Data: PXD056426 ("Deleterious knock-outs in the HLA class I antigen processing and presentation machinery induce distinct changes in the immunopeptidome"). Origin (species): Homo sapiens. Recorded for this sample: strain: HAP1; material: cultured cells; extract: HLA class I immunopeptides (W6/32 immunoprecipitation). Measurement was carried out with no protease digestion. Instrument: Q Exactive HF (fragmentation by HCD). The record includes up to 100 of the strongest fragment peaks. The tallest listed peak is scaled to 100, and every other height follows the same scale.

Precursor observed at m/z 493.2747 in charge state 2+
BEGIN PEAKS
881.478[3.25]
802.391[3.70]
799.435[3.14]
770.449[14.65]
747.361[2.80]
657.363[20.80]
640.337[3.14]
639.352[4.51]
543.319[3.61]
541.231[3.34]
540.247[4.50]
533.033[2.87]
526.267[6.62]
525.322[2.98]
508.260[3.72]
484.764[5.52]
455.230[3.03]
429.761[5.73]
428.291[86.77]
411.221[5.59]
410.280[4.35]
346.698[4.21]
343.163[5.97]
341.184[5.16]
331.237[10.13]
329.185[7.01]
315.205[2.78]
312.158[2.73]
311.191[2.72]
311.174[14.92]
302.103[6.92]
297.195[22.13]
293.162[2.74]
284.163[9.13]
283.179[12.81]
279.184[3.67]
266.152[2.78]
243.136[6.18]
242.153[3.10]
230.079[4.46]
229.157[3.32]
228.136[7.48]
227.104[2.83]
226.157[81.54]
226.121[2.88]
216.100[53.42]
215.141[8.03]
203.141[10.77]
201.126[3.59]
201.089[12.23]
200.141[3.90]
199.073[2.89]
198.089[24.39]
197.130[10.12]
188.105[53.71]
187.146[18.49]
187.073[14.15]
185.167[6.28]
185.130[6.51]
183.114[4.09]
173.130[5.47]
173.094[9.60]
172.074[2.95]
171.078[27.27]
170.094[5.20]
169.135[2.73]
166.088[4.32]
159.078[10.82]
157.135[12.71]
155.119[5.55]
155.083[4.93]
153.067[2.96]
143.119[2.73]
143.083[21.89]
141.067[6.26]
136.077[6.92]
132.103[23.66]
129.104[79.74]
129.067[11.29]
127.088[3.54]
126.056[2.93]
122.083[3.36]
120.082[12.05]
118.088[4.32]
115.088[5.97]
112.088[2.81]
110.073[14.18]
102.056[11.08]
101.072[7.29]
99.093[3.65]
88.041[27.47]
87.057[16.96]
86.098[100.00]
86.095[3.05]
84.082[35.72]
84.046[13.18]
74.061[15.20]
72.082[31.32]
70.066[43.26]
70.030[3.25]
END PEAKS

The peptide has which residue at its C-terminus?
Leucine or isoleucine, L/I.

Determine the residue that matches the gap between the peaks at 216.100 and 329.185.
The residue mass of leucine or isoleucine (L/I) is 113.084, which matches the gap of 113.085.

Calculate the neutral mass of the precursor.
Neutral mass: 984.535 Da; formula: (m/z − 1.00728) × 2.

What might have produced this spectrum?
NTINDPKAL, 0.99

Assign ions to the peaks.
| m/z | ion |
|---|---|
| 70.07 | P immonium |
| 74.06 | T immonium |
| 84.08 | K-NH3 immonium |
| 86.10 | L/I immonium |
| 87.06 | a1 |
| 88.04 | D immonium |
| 132.10 | y1 |
| 185.13 | y2-H2O |
| 187.15 | int TI-CO |
| 188.11 | a2 |
| 197.13 | int TI-H2O |
| 198.09 | b2-H2O |
| 199.07 | b2-NH3 |
| 200.14 | int KA |
| 203.14 | y2 |
| 215.14 | int TI |
| 216.10 | b2 |
| 226.16 | int PK |
| 228.14 | int IN |
| 230.08 | int ND |
| 297.20 | int PKA |
| 311.17 | b3-H2O |
| 312.16 | b3-NH3 |
| 329.19 | b3 |
| 331.24 | y3 |
| 341.18 | int DPK |
| 343.16 | int IND |
| 410.28 | y4-H2O |
| 428.29 | y4 |
| 455.23 | int NDPK |
| 484.76 | precursor-NH3++ |
| 540.25 | b5-H2O |
| 541.23 | b5-NH3 |
| 543.32 | y5 |
| 639.35 | y6-H2O |
| 640.34 | y6-NH3 |
| 657.36 | y6 |
| 770.45 | y7 |

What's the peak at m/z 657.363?
m/z 657.363 is due to y6, that is, the last 6 residues (NDPKAL), charge 1+.

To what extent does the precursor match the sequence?
The calculated m/z equals 493.2693; accordingly, the error equals +11.0 ppm.